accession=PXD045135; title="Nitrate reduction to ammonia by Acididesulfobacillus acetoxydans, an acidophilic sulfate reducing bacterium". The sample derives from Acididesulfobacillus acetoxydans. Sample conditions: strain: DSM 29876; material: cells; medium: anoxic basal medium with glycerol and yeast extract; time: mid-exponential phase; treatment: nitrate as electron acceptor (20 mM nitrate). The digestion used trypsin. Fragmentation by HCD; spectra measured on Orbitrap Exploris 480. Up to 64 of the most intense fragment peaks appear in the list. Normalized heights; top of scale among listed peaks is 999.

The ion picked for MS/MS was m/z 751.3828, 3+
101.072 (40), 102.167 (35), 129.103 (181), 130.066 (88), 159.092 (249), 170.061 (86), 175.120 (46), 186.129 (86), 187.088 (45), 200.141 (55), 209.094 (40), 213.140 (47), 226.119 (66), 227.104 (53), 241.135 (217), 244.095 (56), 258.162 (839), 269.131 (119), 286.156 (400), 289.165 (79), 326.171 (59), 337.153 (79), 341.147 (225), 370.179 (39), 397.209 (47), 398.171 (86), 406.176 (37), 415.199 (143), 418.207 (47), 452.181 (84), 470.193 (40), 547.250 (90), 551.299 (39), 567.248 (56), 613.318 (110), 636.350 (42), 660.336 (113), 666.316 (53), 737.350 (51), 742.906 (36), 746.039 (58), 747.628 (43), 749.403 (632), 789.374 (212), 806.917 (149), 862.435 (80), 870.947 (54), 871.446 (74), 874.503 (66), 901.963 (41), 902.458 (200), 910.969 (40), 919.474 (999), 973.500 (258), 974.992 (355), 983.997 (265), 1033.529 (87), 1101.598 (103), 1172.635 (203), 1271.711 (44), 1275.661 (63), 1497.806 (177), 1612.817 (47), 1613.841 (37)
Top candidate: WVEPQDPEVAKAIELEENR
How sure: confident
Not ruled out: -
Mods: none
Matched intensity: 81%
Cleavages seen: 17 of 18
Protein: Serine hydroxymethyltransferase (glyA, A0A8S0W6D0)
Organism: Acididesulfobacillus acetoxydans
Neutral mass: 2251.127 Da
Stretches of unproven order: P7-E8
Assignments:
ion	m/z
y16++	919.474
a2	258.162
y13++	749.403
b2	286.156
y17-H2O++	974.992
y17++	983.997
y8	973.500
W immonium	159.092
internal PQD	341.147
y6	789.374
y10	1172.635
y7	902.458
y13	1497.806
y14++	806.917
b3	415.199
y5	660.336
y16+++	613.318
y9	1101.598
y4	547.250
y18++	1033.529
y15-NH3++	862.435
y2	289.165
y15++ isotope	871.446
internal PQ	226.119
internal VEP	326.171
internal QD	244.095
internal PQDPE	567.248
internal AK	200.141
y15++	870.947
internal PQDPEV	666.316
internal EP	227.104
y14	1612.817
internal PEVA	397.209
y3	418.207
y1	175.120
y11	1271.711
y11++	636.350
Q immonium	101.072
internal EP-H2O	209.094
internal EPQD	470.193
y16-NH3++	910.969
y9++	551.299